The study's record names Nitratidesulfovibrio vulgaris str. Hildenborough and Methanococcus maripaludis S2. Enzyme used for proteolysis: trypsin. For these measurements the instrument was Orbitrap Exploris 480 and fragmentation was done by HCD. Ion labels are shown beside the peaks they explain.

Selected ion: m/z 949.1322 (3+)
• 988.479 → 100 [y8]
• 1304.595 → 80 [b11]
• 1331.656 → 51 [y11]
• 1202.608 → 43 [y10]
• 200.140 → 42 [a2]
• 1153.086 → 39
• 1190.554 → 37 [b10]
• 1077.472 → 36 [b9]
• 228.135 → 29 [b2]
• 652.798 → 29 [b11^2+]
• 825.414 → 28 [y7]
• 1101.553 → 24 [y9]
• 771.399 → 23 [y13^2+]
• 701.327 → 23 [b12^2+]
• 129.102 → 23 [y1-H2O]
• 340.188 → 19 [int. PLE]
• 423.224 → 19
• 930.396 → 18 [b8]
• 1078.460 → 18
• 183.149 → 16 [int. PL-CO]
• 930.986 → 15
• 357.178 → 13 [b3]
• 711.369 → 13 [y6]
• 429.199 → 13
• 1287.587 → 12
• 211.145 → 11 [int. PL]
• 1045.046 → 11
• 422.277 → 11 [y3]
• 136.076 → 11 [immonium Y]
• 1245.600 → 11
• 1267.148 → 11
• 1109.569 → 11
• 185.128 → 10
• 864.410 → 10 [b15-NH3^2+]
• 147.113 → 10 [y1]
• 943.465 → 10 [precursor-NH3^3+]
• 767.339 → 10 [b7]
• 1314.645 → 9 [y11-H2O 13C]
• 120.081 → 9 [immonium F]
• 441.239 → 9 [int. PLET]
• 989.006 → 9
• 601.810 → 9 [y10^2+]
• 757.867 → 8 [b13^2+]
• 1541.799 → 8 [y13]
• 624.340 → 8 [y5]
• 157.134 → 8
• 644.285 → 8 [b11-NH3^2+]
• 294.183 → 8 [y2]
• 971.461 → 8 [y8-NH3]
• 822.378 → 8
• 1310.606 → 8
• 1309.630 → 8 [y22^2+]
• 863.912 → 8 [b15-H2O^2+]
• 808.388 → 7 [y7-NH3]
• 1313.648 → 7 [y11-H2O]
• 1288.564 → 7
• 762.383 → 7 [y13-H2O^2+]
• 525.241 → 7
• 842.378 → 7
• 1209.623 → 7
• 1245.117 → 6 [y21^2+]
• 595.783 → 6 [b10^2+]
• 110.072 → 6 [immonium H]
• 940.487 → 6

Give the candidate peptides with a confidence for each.
NLESEGHYFINPLETIYNSSDKFK
Confidence: firm

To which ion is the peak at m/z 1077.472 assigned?
m/z 1077.472 is assigned as b9, that is, the first 9 residues (NLESEGHYF), charge 1+.

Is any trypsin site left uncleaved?
Missed after K22; count 1.

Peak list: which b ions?
b2, b3, b7, b8, b9, b10, b11, b12 and b13.